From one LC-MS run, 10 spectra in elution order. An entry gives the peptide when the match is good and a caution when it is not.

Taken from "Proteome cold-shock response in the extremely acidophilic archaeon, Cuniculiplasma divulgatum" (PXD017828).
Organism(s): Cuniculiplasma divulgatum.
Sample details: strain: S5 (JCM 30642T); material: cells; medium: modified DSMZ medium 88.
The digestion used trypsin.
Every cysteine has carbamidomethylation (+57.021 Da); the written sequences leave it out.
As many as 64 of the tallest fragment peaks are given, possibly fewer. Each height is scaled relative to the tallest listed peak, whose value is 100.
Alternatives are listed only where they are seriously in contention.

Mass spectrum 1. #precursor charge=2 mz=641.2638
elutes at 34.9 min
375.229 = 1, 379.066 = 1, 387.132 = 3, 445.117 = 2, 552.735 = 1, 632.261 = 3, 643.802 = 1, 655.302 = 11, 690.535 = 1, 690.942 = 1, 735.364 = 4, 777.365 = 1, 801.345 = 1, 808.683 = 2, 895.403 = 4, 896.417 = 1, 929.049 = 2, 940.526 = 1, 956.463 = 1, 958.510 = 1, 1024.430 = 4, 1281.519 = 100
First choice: CPECGSTDLSR - highly likely, 90%
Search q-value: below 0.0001 | Source protein: Transcription initiation factor IIB (tfb, A0A1N5UAZ4) | Residues: 14-24
Peaks accounted for: 375.23 is y3; 387.13 is b3; 552.74 is y10-NH3++; 632.26 is precursor-H2O++; 735.36 is y7; 895.40 is y8; 1024.43 is y9; 1281.52 is precursor

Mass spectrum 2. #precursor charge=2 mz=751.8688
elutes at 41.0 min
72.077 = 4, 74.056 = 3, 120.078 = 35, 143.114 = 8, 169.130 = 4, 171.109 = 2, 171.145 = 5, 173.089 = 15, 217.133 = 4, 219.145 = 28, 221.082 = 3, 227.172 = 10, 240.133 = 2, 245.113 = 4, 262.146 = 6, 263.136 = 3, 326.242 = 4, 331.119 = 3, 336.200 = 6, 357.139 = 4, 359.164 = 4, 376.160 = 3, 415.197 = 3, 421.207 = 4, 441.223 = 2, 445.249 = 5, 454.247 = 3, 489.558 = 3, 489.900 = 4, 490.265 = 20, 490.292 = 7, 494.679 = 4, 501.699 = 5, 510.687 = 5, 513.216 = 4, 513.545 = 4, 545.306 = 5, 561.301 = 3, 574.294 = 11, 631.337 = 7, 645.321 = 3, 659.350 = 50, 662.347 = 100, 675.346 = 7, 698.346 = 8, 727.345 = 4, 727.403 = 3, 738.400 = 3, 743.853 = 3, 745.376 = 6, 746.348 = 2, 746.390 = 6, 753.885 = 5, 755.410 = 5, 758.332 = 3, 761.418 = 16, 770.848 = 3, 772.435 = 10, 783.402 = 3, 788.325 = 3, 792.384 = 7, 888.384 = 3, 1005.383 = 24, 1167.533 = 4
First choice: VVHFDETTENGVR - highly likely, 90%
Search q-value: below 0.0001 | Source protein: Predicted metal-binding protein (CSP5_1806, A0A1N5WFV7) | Residues: 10-22
Peaks accounted for: 336.20 is b3; 445.25 is y4; 574.29 is y5; 675.35 is y6; 727.35 is b6; 1167.53 is y10

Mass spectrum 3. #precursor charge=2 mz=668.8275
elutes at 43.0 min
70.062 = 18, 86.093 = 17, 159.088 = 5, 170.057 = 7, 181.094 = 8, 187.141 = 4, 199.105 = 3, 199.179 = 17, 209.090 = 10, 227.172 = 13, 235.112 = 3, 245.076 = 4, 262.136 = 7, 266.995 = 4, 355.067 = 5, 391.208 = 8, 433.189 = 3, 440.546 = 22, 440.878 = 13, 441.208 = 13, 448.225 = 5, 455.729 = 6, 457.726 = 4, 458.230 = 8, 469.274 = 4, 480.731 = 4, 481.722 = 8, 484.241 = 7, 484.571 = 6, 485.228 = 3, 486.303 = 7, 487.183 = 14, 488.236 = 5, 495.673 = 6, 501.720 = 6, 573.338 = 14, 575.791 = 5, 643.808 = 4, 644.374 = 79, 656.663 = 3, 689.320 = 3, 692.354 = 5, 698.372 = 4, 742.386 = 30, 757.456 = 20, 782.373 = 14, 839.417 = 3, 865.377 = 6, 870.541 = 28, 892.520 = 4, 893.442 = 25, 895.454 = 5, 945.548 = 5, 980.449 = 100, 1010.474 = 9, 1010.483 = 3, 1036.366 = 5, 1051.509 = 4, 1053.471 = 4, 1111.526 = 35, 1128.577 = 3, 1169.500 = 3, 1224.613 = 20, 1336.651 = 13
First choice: WVDTHPIPEDK - highly likely, 90%
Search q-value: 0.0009
Peaks accounted for: 488.24 is y4; 575.79 is y10++; 698.37 is y6; 1051.51 is y9; 1336.65 is precursor

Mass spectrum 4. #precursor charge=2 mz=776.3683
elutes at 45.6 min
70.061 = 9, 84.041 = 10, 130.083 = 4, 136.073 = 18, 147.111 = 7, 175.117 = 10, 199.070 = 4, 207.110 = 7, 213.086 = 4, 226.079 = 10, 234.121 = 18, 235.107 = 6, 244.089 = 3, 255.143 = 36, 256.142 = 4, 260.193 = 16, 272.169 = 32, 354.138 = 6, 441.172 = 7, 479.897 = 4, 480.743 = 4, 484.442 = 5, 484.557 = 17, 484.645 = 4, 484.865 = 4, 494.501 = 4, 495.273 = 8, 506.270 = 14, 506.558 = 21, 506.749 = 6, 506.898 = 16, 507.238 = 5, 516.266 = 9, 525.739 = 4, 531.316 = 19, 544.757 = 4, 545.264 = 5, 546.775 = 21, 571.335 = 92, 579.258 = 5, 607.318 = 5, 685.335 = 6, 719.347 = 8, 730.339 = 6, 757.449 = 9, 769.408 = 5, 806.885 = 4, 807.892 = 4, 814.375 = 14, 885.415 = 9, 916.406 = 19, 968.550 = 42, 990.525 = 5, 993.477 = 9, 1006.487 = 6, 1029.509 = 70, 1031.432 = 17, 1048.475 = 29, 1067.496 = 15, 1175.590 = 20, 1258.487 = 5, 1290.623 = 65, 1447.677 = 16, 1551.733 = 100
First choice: NFDGESIREEDLK - almost certain, 98%
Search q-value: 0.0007
Peaks accounted for: 147.11 is y1; 234.12 is a2; 260.19 is y2; 495.27 is y8++; 719.35 is y12++; 1031.43 is b9-NH3; 1048.48 is b9; 1175.59 is y10; 1290.62 is y11; 1551.73 is precursor

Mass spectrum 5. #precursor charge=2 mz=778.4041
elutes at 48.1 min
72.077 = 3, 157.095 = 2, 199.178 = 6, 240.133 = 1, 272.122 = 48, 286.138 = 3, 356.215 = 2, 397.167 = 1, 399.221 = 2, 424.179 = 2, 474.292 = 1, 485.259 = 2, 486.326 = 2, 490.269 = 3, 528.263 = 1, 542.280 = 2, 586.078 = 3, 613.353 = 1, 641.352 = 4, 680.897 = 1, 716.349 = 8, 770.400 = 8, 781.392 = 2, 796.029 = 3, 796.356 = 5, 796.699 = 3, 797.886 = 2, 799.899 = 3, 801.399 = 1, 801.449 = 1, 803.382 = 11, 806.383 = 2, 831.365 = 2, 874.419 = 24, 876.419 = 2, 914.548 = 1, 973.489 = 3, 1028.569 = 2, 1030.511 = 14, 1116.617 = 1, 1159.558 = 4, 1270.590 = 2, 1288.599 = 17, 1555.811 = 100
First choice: QPNTSNLNLEAAGVK - about even, 60%
Peaks accounted for: 424.18 is b4-NH3; 801.45 is y8; 914.55 is y9; 1028.57 is y10; 1555.81 is precursor

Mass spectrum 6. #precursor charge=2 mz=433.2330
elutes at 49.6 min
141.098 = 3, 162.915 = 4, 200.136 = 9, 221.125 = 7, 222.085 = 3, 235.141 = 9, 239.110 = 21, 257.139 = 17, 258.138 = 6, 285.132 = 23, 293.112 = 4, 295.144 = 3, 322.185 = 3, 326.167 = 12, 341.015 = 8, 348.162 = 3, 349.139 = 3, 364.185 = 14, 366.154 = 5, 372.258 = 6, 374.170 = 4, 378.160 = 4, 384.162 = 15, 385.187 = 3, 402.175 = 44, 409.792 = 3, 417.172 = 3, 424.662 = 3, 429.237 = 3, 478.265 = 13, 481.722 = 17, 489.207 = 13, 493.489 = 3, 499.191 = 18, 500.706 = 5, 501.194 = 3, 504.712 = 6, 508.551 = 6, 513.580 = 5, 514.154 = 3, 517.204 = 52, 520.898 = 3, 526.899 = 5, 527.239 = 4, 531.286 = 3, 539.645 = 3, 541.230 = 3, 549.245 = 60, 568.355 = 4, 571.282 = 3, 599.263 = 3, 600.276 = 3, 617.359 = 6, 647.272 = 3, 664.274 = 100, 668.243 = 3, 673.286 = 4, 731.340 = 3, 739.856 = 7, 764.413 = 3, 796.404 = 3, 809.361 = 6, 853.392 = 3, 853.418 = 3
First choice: TFELEVK - highly likely, 85%
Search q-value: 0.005
Peaks accounted for: 221.13 is a2; 378.16 is b3; 617.36 is y5; 764.41 is y6

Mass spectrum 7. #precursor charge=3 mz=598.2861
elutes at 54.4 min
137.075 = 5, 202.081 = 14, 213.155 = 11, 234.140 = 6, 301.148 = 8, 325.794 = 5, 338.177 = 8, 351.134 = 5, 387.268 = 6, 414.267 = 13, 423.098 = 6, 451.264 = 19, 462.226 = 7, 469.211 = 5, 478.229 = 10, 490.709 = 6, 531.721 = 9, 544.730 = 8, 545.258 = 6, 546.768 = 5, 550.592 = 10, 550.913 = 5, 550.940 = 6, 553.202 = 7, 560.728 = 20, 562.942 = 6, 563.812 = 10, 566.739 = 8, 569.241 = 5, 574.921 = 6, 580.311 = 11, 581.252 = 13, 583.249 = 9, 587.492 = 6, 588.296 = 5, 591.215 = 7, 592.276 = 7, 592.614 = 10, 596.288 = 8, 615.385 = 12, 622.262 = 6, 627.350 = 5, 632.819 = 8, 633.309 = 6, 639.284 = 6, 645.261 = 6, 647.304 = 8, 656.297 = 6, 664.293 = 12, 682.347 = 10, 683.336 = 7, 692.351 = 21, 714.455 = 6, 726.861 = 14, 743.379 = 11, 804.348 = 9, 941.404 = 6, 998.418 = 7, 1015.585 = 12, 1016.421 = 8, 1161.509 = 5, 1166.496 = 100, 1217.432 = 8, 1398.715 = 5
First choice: DNDAEKIDSLSEELSK - about even, 60%
Peaks accounted for: 202.08 is a2; 234.14 is y2; 588.30 is y5-NH3; 592.28 is precursor-H2O+++; 592.61 is precursor-NH3+++; 692.35 is y6

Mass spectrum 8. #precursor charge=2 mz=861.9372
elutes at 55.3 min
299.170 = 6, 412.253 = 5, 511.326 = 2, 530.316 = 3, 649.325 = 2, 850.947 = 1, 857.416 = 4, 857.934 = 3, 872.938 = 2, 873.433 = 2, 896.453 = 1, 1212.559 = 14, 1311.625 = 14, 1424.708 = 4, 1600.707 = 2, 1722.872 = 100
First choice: NALIVGDDLYTTNASR - highly likely, 90%
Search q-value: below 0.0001 | Source protein: Enolase (eno, A0A1N5V9K4) | Residues: 299-314
Peaks accounted for: 299.17 is b3; 412.25 is b4; 511.33 is b5; 649.33 is y6; 1212.56 is y11; 1311.63 is y12; 1424.71 is y13; 1722.87 is precursor

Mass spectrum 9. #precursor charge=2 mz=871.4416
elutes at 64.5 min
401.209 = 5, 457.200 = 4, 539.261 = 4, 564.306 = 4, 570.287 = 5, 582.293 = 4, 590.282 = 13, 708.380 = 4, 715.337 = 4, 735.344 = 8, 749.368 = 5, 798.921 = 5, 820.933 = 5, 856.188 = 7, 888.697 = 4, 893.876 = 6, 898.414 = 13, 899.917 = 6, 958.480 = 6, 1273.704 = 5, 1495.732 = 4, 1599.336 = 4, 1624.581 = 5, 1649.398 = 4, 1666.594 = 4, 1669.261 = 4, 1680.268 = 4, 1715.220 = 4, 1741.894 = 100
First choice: NLNDITIGNICLPER - highly likely, 90%
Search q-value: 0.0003
Peaks accounted for: 401.21 is y3; 457.20 is b4; 570.29 is b5; 749.37 is y13-NH3++; 958.48 is y8; 1741.89 is precursor

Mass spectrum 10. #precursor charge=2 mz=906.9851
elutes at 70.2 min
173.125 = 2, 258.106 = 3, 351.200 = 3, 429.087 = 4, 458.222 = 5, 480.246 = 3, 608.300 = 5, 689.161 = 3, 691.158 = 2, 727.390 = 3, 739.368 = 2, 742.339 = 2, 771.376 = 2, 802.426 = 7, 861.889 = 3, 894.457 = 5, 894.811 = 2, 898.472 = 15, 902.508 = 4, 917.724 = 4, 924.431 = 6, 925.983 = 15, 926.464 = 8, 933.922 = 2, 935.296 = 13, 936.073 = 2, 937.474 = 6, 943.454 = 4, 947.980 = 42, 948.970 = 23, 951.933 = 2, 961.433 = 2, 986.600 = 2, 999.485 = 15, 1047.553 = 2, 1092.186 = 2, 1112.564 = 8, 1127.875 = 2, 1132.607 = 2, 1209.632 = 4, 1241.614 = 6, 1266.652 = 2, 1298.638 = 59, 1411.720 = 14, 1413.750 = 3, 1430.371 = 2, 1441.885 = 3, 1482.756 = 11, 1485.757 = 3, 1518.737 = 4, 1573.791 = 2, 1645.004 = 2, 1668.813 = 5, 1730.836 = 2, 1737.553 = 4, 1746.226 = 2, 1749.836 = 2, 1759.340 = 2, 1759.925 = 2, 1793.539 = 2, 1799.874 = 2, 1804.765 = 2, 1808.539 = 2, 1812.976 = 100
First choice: NGIENADLVGEGILSIAK - about even, 60%
Peaks accounted for: 898.47 is precursor-NH3++; 926.46 is b9; 986.60 is y10; 1482.76 is b15; 1812.98 is precursor